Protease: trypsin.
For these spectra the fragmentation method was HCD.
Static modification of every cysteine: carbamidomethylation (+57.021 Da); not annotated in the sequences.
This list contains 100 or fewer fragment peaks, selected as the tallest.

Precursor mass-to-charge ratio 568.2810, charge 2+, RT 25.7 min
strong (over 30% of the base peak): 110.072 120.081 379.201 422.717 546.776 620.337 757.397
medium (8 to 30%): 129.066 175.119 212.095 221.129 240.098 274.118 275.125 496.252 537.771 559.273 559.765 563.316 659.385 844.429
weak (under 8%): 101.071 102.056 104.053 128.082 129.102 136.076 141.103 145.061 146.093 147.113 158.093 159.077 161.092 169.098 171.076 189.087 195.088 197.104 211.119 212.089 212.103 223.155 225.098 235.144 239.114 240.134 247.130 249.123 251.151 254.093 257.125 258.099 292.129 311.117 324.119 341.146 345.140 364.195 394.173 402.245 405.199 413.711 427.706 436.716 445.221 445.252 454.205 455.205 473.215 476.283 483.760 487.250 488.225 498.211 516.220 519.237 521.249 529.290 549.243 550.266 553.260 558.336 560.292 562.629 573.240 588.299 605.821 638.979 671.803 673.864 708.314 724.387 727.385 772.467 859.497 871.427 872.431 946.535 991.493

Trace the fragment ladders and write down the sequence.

Converting the precursor at m/z 568.2810 (2+) to neutral mass gives 1134.547 Da.

y ladder from the C-terminus, baseline water + proton = 19.018:
y1 175.119: +156.101 = R
y 476.283: +301.164 = residues not identified by this step
y 563.316: +87.033 = S
y 620.337: +57.021 = G
y 757.397: +137.060 = H
y 844.429: +87.032 = S
y 991.493: +147.064 = F
How far from the last y ion to MH+? 144.06 = possibly G + S (order not shown)

b series, reading in from the N-terminus, initial value a proton (1.007):
b 145.061: +144.054 = possibly G + S (order not shown)
b 292.129: +147.068 = F
b 516.220: +224.091 = possibly H + S (order not shown)
b 573.240: +57.020 = G

That gives [gap 144.054]FSHGS[gap 301.164]R; these steps do not settle the rest.

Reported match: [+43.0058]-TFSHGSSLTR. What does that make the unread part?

- [+43.0058]-T: calculated 144.053, observed 144.054
- SLT: calculated 301.164, observed 301.164
Calculated mass 1134.542 Da; observed 1134.547 Da.

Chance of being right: 0.99
Peak identities: 110.072 (H immonium), 120.081 (F immonium), 145.061 (b1), 158.093 (y1-NH3), 175.119 (y1), 195.088 (int(HG)), 197.104 (int(SH-CO)), 225.098 (int(SH)), 274.118 (b2-H2O), 292.129 (b2), 379.201 (y7^2+), 413.711 (y8-H2O^2+), 422.717 (y8^2+), 476.283 (y4), 487.250 (y9-H2O^2+), 488.225 (a4), 496.252 (y9^2+), 498.211 (b4-H2O), 516.220 (b4), 559.273 (precursor-H2O^2+), 559.765 (precursor-NH3^2+), 563.316 (y5), 573.240 (b5), 620.337 (y6), 757.397 (y7), 844.429 (y8), 991.493 (y9)